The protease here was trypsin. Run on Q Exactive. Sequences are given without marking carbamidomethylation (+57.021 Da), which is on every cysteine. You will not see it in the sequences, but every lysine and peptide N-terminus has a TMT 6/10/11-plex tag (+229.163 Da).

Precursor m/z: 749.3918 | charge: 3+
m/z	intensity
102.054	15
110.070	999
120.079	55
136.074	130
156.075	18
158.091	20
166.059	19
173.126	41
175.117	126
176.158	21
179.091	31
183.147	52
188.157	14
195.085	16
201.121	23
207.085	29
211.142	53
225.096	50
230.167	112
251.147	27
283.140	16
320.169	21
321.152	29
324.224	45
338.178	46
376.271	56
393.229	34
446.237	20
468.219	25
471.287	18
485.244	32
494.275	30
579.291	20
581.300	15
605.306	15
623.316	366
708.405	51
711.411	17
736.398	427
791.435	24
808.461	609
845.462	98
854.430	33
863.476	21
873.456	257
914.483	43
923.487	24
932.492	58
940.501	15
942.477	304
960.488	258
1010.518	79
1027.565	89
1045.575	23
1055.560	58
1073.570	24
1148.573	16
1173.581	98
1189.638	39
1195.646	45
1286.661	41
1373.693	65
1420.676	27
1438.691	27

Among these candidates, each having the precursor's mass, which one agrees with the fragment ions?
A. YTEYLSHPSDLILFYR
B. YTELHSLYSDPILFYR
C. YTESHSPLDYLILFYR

Pick B, YTELHSLYSDPILFYR. A count of matched b and y ions gives 7 for A, 18 for B and 7 for C.

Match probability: 0.99
Peak assignments: 175.117 y1, 338.178 y2, 485.244 y3, 711.411 y5, 808.461 y6, 923.487 y7, 1010.518 y8, 1173.581 y9, 1286.661 y10, 1373.693 y11, 393.229 b1, 494.275 b2, 623.316 b3, 736.398 b4, 873.456 b5, 960.488 b6, 1073.570 b7, 1438.691 b10, 158.091 y1-NH3, 320.169 y2-H2O, 321.152 y2-NH3, 468.219 y3-NH3, 581.300 y4-NH3, 791.435 y6-NH3, 605.306 b3-H2O, 942.477 b6-H2O, 1055.560 b7-H2O, 1420.676 b10-H2O, 708.405 a4, 845.462 a5, 932.492 a6, 1045.575 a7, 173.126 int SL-CO, 183.147 int PI-CO, 201.121 int SL, 207.085 int HS-H2O, 211.142 int PI, 225.096 int HS, 251.147 int LH, 324.224 int PIL, 471.287 int PILF, 102.054 imm E, 110.070 imm H, 120.079 imm F, 136.074 imm Y, 230.167 intact tag